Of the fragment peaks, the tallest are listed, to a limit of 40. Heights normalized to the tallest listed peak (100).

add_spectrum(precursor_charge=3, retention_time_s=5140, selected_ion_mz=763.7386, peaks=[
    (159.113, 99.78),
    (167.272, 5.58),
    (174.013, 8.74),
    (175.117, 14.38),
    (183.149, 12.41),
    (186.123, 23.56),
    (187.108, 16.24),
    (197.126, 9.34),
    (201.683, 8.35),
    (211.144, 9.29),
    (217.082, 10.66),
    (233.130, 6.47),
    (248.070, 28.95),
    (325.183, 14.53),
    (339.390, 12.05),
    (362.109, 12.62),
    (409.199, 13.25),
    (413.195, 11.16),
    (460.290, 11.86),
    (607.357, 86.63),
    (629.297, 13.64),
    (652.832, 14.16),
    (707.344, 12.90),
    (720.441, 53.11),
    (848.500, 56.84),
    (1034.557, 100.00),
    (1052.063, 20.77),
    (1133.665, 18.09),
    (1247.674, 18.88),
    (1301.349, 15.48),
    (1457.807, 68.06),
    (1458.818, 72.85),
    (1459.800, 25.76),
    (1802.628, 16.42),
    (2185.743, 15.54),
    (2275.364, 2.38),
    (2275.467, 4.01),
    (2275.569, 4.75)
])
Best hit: SVSC(+57.02)NVGKPINVGEQIFALTR - 90%
Mods: carbamidomethylation on C4
Monoisotopic mass: 2288.1947 Da
Precursor mass error: -0.3 ppm
Share of listed intensity explained: 73%
Backbone bonds with an ion: 9 of 20
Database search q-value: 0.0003
Assignments: 175.117 -> y1, 460.290 -> y4, 607.357 -> y5, 720.441 -> y6, 848.500 -> y7, 1034.557 -> y9, 1247.674 -> y11, 1457.807 -> y13, 1052.063 -> y19 2+, 187.108 -> b2, 186.123 -> y3-H2O 2+, 159.113 -> a2, 183.149 -> int PI-CO, 211.144 -> int PI, 248.070 -> int SC(+57.02), 1458.818 -> y13 M+1

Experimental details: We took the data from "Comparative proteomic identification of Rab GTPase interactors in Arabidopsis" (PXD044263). Taxonomy: Arabidopsis thaliana. Experimental condition: strain: Col-0; material: roots; treatment: naphthyl acetic acid; dose: 5 µM; time: 3 days after treatment (17 days growth); medium: 0.3x Murashige and Skoog, 1% sucrose, liquid; extract: anti-GFP co-immunoprecipitation of crosslinked microsomes. Digestion enzyme: trypsin. Acquisition was done on Q Exactive.